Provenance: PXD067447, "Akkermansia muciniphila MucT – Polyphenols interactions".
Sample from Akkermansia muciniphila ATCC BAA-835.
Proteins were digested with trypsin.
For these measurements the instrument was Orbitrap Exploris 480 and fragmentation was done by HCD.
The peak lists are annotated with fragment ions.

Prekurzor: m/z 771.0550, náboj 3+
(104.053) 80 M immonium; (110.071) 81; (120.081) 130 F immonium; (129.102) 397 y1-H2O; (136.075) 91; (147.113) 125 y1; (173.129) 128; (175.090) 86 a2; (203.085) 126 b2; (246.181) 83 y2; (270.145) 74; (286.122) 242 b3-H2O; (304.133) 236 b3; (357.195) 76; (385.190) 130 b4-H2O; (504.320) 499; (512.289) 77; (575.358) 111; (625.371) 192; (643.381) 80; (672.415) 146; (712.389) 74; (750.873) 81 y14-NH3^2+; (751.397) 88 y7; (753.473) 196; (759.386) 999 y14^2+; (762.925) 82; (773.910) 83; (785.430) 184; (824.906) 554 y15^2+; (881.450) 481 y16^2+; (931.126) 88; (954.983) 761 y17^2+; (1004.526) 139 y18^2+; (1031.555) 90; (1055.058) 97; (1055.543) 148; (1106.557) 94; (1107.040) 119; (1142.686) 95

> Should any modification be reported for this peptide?
None to report.

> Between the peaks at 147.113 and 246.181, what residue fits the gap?
With a residue mass of 99.068, valine (V) matches the gap of 99.068.

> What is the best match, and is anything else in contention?
1. VCTVFLMPPRDTAELSSSMVK (confidence 99%)

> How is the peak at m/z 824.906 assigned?
mz=824.906; ion=y15^2+; description=the last 15 residues (MPPRDTAELSSSMVK), charge 2+

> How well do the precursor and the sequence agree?
Referenced to the computed m/z of 771.0547, the error is +0.4 ppm.

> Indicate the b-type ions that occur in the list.
b2 and b3.